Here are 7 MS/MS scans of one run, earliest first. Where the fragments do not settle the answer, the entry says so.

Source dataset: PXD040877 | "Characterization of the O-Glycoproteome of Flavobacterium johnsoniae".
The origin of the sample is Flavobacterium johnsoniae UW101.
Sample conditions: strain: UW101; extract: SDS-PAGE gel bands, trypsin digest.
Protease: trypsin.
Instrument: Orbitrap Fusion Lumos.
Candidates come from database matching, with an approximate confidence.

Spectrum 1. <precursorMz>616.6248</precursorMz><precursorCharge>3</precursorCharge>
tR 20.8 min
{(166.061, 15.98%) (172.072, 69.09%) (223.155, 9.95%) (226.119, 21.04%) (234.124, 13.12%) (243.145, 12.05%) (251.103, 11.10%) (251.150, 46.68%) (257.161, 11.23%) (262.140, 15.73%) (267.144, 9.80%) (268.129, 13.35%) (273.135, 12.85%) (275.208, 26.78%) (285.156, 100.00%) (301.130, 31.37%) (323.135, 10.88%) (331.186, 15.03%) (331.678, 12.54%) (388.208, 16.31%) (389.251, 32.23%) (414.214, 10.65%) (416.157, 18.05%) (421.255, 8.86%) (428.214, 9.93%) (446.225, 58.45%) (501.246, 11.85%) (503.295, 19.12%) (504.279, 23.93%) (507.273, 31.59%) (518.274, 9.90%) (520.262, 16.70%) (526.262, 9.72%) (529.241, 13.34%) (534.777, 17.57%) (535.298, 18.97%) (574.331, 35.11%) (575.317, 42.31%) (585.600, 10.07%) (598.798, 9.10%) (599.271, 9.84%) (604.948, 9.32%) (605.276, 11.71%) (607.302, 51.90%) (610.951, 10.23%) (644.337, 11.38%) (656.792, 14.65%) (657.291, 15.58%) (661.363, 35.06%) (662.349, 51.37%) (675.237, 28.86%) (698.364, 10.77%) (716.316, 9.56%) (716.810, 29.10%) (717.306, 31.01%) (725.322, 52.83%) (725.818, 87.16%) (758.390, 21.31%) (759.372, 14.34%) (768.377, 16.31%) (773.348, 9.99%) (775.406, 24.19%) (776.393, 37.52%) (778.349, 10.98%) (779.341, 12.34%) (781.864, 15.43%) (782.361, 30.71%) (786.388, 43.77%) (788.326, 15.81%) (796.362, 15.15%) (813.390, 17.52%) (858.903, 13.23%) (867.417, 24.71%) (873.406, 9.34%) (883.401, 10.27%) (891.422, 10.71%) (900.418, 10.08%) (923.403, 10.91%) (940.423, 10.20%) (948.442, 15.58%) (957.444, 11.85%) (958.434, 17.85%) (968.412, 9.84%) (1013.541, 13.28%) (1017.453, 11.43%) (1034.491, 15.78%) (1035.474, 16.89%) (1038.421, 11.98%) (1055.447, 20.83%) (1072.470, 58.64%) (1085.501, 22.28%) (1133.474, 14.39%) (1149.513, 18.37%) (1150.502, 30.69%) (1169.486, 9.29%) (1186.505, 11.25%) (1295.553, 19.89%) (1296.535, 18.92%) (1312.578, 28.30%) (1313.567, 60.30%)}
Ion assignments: b2 (172.07) | internal-IH-CO (223.16) | internal-NK (243.15) | internal-IH (251.15) | a3 (257.16) | b3-H2O (267.14) | b3-NH3 (268.13) | internal-HY-CO (273.14) | y2 (275.21) | b3 (285.16) | internal-HY (301.13) | y6++ (331.68) | y3 (389.25) | internal-IHY (414.21) | internal-HYD (416.16) | internal-GLIH (421.26) | y4 (504.28) | b5-NH3 (518.27) | internal-IHYD (529.24) | b5 (535.30) | y5 (575.32) | precursor-NH3+++ (610.95) | y6-H2O (644.34) | y12++ (657.29) | y6 (662.35) | b6 (698.36) | y13-H2O++ (716.81) | y13-NH3++ (717.31) | y13++ (725.82) | y7-H2O (758.39) | y7-NH3 (759.37) | y14-H2O++ (773.35) | y7 (776.39) | y14++ (782.36) | b7-NH3 (796.36) | b7 (813.39) | y16-NH3++ (858.90) | y16++ (867.42) | y8-H2O (873.41) | b8-NH3 (883.40) | y8 (891.42) | b8 (900.42) | b9-NH3 (940.42) | y9 (948.44) | b9 (957.44) | y10-H2O (1017.45) | y10 (1035.47) | b10-NH3 (1055.45) | b10 (1072.47) | y11-NH3 (1133.47) | y11 (1150.50) | b11-NH3 (1169.49) | b11 (1186.51) | y12-H2O (1295.55) | y12-NH3 (1296.54) | y12 (1313.57)
Ranking:
- NGLIHYDSGDNSAN[Deamidated]NKK	0.65
- NGLIHYDSGDN[Deamidated]SANNKK	0.25
The doubt is over which residue is modified.

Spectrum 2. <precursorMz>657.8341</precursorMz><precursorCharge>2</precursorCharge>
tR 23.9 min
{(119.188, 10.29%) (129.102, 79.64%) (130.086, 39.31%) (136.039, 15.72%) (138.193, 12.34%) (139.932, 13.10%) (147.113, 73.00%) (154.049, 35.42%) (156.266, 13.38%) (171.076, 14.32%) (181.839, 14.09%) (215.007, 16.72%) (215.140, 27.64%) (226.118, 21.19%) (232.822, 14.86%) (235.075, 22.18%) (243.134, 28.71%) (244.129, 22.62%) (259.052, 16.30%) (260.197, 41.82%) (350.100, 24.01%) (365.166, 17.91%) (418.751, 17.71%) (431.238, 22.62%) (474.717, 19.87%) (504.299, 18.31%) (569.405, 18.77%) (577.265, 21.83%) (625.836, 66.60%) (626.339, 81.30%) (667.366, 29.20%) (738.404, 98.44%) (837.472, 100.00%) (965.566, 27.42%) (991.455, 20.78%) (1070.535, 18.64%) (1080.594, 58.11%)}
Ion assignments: y1-H2O (129.10) | y1-NH3 (130.09) | y1 (147.11) | b2-CH4SO (171.08) | internal-TL (215.14) | b2 (235.08) | internal-DK (244.13) | y2 (260.20) | b3 (350.10) | y4 (504.30) | b5 (577.27) | precursor-CH4SO++ (625.84) | precursor-CH4SO++ M+1 (626.34) | y5 (667.37) | y6 (738.40) | y7 (837.47) | y8 (965.57) | y9 (1080.59)
Ranking:
- SM[Oxidation]DKVAYE[Methyl]TLK	0.85
Mods: oxidation on M2 and methylation on E8; Molecular formula: C57H95N13O20S; Precursor mass error: -0.0 ppm; Bond coverage: 8 of 10; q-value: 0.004

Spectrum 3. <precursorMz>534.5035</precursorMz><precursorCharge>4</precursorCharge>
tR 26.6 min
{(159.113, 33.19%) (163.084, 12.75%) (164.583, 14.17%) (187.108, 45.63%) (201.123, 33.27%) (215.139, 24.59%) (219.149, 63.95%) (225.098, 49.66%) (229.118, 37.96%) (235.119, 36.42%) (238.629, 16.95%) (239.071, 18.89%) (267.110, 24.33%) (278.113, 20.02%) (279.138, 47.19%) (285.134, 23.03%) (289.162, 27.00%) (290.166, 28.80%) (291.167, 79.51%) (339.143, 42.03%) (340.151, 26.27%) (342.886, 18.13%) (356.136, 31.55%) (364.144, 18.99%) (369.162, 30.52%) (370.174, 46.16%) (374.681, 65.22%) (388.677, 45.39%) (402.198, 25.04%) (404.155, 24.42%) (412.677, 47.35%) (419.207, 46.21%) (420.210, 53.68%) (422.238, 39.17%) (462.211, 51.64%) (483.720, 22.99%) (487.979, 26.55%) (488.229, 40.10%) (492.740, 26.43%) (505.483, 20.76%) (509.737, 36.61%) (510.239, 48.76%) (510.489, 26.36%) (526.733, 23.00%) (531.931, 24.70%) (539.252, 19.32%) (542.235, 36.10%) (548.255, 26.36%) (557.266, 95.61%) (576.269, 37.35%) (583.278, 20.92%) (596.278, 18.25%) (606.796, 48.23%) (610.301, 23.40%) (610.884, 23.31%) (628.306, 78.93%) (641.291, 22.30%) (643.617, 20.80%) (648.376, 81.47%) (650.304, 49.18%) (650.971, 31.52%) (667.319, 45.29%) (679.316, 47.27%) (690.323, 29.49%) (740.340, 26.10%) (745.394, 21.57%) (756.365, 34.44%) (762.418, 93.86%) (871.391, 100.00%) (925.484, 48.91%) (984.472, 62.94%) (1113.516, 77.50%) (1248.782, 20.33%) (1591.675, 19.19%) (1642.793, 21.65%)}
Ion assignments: a2 (159.11) | b2 (187.11) | internal-VE-CO (201.12) | internal-SH (225.10) | internal-VE (229.12) | internal-PH (235.12) | internal-HE (267.11) | y5++ (279.14) | internal-HF (285.13) | y3 (291.17) | internal-HW[Dioxidation] (356.14) | y7-NH3++ (370.17) | b6++ (388.68) | y4-H2O (402.20) | y4 (420.21) | b7++ (462.21) | y16++++ (487.98) | y16++++ M+1 (488.23) | y9++ (492.74) | y17++++ (509.74) | y14+++ (531.93) | y5-H2O (539.25) | b4 (542.24) | y10-H2O++ (548.26) | y5 (557.27) | b9++ (576.27) | y11++ (606.80) | y6-H2O (610.30) | y6 (628.31) | y16+++ (650.30) | y17+++ (679.32) | b11++ (690.32) | y13-NH3++ (740.34) | y7 (756.37) | y8 (871.39) | y9 (984.47) | y10 (1113.52)
Ranking:
- VSHW[Dioxidation]PHFVEIDQAHESGK	0.85
Mods: dioxidation on W4; Molecular formula: C95H135N27O30; Precursor mass error: -0.9 ppm; Bond coverage: 13 of 17; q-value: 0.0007

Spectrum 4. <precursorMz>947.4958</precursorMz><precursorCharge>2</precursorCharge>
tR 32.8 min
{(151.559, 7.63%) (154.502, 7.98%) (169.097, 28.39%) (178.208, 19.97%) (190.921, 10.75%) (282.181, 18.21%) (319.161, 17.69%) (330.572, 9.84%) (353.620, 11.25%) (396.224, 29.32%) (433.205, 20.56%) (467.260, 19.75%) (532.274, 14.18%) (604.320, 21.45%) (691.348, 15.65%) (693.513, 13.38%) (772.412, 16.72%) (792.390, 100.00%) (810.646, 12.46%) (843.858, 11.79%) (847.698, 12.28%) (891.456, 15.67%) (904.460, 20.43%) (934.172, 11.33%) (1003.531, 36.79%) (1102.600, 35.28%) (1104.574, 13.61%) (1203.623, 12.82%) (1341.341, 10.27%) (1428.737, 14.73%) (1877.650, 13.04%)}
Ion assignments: b2 (169.10) | b3 (282.18) | y3 (319.16) | b4 (396.22) | y4 (433.21) | b5 (467.26) | y5 (532.27) | b6 (604.32) | b7 (691.35) | b8-H2O (772.41) | y7 (792.39) | y8 (891.46) | b9 (904.46) | b10 (1003.53) | b11 (1102.60) | y10 (1104.57)
Ranking:
- [Delta:H(2)C(2)]-AAINAHSVNVVPYVNGDK	0.90
Mods: an acetaldehyde adduct on the N-terminus; Precursor mass error: +1.4 ppm; Bond coverage: 13 of 17; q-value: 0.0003

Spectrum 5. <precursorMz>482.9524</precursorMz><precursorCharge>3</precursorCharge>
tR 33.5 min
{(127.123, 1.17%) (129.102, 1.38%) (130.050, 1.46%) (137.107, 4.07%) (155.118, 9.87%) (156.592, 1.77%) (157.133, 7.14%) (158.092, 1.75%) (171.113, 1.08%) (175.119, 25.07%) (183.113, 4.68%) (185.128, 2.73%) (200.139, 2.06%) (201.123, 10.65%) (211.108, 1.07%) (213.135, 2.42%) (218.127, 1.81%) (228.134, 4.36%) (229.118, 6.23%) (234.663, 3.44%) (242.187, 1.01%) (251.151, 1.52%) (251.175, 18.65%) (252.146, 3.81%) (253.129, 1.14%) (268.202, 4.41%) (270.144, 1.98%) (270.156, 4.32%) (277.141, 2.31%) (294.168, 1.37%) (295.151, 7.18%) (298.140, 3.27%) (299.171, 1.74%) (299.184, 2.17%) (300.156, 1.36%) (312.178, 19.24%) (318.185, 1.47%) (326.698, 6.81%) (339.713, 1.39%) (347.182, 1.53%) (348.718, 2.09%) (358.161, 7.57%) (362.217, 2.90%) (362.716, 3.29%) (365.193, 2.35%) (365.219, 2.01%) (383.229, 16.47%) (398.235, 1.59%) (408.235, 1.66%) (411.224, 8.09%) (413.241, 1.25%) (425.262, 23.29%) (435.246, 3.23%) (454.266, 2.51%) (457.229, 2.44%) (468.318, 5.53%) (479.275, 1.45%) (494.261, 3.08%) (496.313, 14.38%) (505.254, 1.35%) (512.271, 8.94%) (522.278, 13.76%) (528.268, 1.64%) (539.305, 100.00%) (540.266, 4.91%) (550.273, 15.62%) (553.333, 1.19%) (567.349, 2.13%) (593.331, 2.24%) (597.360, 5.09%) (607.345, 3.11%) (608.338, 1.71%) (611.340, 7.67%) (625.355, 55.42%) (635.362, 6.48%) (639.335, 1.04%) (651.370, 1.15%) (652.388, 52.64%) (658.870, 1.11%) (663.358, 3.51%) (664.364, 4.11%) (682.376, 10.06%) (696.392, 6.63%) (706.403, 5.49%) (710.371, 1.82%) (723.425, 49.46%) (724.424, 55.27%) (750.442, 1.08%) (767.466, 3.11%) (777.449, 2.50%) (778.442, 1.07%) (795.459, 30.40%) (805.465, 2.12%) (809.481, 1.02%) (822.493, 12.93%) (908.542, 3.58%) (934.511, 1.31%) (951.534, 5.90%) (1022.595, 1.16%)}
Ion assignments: y2++ (156.59) | internal-AI-CO (157.13) | y1-NH3 (158.09) | internal-VA (171.11) | y1 (175.12) | b3-H2O++ (183.11) | internal-AI (185.13) | internal-IN-CO (200.14) | internal-DI-CO (201.12) | y3++ (213.14) | internal-IN (228.13) | internal-DI (229.12) | internal-LH (251.15) | b2-NH3 (251.18) | b2 (268.20) | y4++ (270.16) | y2-H2O (294.17) | y2-NH3 (295.15) | internal-AIN (299.17) | internal-EVA (300.16) | y2 (312.18) | y5-NH3++ (318.19) | y5++ (326.70) | internal-DIE (358.16) | y6++ (362.22) | b6++ (362.72) | internal-NLH (365.19) | b3-H2O (365.22) | b3 (383.23) | b7++ (398.24) | y3-NH3 (408.24) | internal-IEVA (413.24) | y3 (425.26) | internal-DIEV (457.23) | a4 (468.32) | b4 (496.31) | y4-NH3 (522.28) | y4 (539.31) | a5 (597.36) | b5-H2O (607.35) | b5 (625.36) | y5-NH3 (635.36) | y5 (652.39) | y6 (723.43) | b6 (724.42) | a7 (767.47) | b7-H2O (777.45) | b7-NH3 (778.44) | b7 (795.46) | y7-NH3 (805.47) | y7 (822.49) | b8 (908.54) | y8-NH3 (934.51) | y8 (951.53) | b9 (1022.60)
Ranking:
- [Delta:H(2)C(2)]-IKDIEVAINLHR	0.90
Mods: an acetaldehyde adduct on the N-terminus; Precursor mass error: -0.1 ppm; Bond coverage: 10 of 11; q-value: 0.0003

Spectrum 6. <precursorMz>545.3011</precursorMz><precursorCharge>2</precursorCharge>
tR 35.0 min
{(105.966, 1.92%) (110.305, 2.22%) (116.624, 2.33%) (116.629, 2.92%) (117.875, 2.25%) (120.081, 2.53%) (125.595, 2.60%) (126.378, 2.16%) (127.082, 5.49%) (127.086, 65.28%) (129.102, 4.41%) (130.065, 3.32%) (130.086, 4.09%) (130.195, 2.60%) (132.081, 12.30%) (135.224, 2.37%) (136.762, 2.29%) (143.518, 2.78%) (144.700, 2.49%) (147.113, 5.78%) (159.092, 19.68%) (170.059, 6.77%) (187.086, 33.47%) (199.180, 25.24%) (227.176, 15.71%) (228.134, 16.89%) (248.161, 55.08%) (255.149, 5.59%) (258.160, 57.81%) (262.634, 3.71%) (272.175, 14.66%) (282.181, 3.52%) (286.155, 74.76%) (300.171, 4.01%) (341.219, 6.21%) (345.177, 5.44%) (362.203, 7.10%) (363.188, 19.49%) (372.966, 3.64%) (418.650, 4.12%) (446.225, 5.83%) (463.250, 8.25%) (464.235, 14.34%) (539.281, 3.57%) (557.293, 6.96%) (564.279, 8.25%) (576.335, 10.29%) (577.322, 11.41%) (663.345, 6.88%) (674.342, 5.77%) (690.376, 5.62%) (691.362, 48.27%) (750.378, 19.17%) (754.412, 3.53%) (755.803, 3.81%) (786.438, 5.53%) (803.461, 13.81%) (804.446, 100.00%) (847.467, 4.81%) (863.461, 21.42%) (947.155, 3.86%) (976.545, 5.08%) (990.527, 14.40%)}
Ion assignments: y1-H2O (129.10) | y1-NH3 (130.09) | y1 (147.11) | W immonium (159.09) | internal-IN (228.13) | y2 (248.16) | a2 (258.16) | internal-WI-CO (272.18) | b2 (286.16) | internal-WI (300.17) | internal-INL (341.22) | y3-H2O (345.18) | y3 (363.19) | y4-H2O (446.23) | y4 (464.24) | y5 (577.32) | y6-NH3 (674.34) | y6 (691.36) | y7-H2O (786.44) | y7 (804.45) | y8 (990.53)
Ranking:
- VWINLTN[Deamidated]TK	0.85
- VWIN[Deamidated]LTNTK	0.15
The doubt is over which residue is modified.
Mods: deamidation on N7; Molecular formula: C50H80N12O15; Precursor mass error: +1.0 ppm; Bond coverage: 8 of 8; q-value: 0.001

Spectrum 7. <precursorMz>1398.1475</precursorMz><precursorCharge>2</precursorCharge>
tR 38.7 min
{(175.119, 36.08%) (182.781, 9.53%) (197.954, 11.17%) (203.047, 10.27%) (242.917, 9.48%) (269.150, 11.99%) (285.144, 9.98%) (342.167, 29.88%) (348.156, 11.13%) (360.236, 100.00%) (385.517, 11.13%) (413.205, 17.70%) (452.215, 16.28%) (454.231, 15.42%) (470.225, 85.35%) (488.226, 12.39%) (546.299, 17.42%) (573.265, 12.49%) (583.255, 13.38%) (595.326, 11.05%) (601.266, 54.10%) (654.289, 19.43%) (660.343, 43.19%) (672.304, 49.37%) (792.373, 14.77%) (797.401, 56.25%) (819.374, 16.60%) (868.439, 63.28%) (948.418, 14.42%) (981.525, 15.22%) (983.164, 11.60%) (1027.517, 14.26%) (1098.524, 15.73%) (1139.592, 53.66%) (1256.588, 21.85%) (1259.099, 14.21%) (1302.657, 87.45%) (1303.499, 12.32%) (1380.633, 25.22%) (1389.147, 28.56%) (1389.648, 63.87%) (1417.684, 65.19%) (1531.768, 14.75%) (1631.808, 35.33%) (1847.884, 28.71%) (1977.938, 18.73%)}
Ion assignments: y1 (175.12) | b2 (285.14) | b3 (342.17) | internal-AFE (348.16) | y3 (360.24) | b4 (413.21) | b5-H2O (452.22) | b5 (470.23) | y5 (546.30) | b6-H2O (583.26) | b6 (601.27) | b7-H2O (654.29) | y6 (660.34) | b7 (672.30) | y7 (797.40) | b8 (819.37) | y8 (868.44) | b9 (948.42) | y9 (981.53) | y11 (1139.59) | y12 (1302.66) | precursor-H2O++ (1389.15) | precursor-NH3++ (1389.65) | y13 (1417.68) | y15 (1631.81) | y17 (1847.88)
Ranking:
- [Acetyl]-IEGAGMAFESETIDYGTIAHNADGKR	0.90
Mods: acetylation on the N-terminus; Molecular formula: C119H183N33O43S; Precursor mass error: -2.3 ppm; Bond coverage: 19 of 25; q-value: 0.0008